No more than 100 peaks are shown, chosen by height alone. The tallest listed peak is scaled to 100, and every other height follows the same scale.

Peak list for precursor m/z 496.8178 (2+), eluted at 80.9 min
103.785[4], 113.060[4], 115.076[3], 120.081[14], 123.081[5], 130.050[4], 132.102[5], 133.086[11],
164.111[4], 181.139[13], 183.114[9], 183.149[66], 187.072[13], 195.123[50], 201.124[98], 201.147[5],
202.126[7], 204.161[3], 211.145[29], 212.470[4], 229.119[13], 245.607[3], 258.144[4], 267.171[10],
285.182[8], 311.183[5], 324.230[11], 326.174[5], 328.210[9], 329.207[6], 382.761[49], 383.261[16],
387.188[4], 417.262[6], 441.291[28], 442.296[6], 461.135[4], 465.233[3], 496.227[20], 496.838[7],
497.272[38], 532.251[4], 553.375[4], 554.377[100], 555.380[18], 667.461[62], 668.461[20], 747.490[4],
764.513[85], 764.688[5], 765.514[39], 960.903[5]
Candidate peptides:
1. DLPLLLFR(+6.02)	confident, 99%
Chemical formula: C42[13C]6H79N11O11; Backbone bonds with an ion: 6 of 7; Protein match: D-3-phosphoglycerate dehydrogenase (PHGDH, O43175); Location: 462-469; Precursor neutral mass: 991.621 Da
Explained peaks:
181.14 → y(1)
328.21 → y(2)
441.29 → y(3)
554.38 → y(4)
667.46 → y(5)
764.51 → y(6)
382.76 → y(6)^2
229.12 → b(2)
326.17 → b(3)
164.11 → y(1)-NH3
311.18 → y(2)-NH3
747.49 → y(6)-NH3
201.12 → a(2)
183.15 → LP-CO internal
211.15 → LP internal
324.23 → LPL internal
120.08 → imm(F)
202.13 → a(2)+i
383.26 → y(6)^2+i
442.30 → y(3)+i
555.38 → y(4)+i
668.46 → y(5)+i
765.51 → y(6)+i

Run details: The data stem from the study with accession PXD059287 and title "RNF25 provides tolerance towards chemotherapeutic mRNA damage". Origin (species): Homo sapiens. Sample details: strain: HAP1; material: cells; dose: 5 µM; time: 4 hours; extract: diGly (ubiquitin remnant) peptide enrichment. Enzyme: trypsin. Fragmentation was carried out by HCD, with Q Exactive Plus as the instrument.